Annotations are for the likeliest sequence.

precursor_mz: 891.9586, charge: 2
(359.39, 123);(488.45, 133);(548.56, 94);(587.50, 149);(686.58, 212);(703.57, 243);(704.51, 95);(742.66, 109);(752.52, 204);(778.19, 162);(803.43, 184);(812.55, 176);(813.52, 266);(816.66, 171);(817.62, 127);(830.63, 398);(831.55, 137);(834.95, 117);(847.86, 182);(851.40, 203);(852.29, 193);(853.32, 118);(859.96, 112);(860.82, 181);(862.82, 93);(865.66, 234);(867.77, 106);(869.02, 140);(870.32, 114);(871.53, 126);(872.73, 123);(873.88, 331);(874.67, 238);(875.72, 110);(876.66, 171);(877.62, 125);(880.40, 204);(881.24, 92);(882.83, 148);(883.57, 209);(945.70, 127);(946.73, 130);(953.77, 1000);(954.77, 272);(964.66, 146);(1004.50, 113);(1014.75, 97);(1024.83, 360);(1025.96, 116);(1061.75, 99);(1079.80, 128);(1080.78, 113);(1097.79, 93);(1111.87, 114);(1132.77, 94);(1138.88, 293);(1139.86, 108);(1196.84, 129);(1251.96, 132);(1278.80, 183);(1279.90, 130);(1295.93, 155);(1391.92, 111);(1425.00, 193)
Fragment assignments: [(359.39, "y3 +PSR"), (488.45, "y4 +E"), (587.50, "y5 +V"), (686.58, "y6 +V"), (953.77, "y9 +PGL"), (1024.83, "y10 +A"), (1138.88, "y11 +N"), (1251.96, "y12 +L"), (830.63, "b8"), (1097.79, "b11 +PGL"), (1196.84, "b12 +V"), (1295.93, "b13 +V"), (1425.00, "b14 +E"), (812.55, "b8-H2O"), (813.52, "b8-NH3"), (1079.80, "b11-H2O"), (1278.80, "b13-NH3"), (831.55, "b8 iso1"), (954.77, "y9 iso1"), (1025.96, "y10 iso1"), (1139.86, "y11 iso1"), (1279.90, "b13-NH3 iso1")]
Best match: EAMEALNAPGLVVEPSR - firm
Modifications: none
Formula: C76H127N21O26S
Theoretical neutral mass: 1781.8982 Da
Backbone bonds with an ion: 8 of 16
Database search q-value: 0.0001

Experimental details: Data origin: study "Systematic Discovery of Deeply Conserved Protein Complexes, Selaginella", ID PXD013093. Species sampled: Selaginella moellendorffii. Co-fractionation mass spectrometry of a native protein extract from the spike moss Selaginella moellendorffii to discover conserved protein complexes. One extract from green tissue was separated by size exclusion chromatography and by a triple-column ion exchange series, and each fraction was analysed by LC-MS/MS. Digestion protease: trypsin. Data were collected on Orbitrap Fusion Lumos. Expect fragment mass errors of up to 0.5 m/z.